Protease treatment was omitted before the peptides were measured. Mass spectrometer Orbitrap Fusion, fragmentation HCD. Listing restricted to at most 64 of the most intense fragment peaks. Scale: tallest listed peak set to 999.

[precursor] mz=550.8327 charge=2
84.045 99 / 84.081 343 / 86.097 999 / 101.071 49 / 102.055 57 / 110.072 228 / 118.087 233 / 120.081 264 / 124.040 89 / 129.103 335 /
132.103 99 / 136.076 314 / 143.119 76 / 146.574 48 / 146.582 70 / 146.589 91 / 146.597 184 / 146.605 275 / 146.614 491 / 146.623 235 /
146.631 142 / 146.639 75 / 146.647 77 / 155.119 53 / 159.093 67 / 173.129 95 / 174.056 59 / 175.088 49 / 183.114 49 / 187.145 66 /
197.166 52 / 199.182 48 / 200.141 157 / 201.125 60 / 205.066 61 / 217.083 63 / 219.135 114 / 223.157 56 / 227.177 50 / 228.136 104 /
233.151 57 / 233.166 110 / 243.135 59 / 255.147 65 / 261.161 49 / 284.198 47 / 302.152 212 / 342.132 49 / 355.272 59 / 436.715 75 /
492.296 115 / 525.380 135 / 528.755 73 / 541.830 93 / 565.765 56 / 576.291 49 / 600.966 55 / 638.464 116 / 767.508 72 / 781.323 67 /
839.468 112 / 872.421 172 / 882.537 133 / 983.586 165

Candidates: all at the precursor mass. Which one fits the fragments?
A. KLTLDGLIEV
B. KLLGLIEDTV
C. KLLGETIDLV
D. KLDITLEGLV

Candidate B.

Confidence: 99%
Peaks accounted for:
ion	m/z
y(1)+	118.087
y(2)+	219.135
y(5)+	576.291
b(3)+	355.272
b(5)+	525.380
b(6)+	638.464
b(7)+	767.508
b(8)+	882.537
b(9)+	983.586
b(9)++	492.296
y(2)-H2O+	201.125
p-H2O++	541.830
int(LLG)	284.198
immonium E-H2O	84.045
immonium K-NH3	84.081
immonium L/I	86.097
immonium E	102.055